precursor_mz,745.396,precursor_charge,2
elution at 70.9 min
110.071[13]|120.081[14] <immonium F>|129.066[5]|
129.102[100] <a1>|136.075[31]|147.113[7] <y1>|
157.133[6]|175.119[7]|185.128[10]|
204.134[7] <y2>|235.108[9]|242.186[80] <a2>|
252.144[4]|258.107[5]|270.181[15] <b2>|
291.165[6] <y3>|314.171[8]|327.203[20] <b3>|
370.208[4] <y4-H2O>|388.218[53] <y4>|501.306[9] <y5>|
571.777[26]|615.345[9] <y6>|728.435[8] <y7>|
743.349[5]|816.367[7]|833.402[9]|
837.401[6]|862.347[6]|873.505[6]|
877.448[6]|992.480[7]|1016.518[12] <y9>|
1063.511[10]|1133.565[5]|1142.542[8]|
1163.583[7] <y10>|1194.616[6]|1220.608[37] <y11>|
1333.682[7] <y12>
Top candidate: (cam)-VLGFC(cam)QLNLPSGK [80%]

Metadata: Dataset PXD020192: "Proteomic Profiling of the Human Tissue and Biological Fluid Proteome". Derived from Homo sapiens. Conditions of this sample: material: frontal cortex; clinical group: normal. Cleavage enzyme: trypsin. MS2 spectra: HCD, acquired on Q Exactive HF.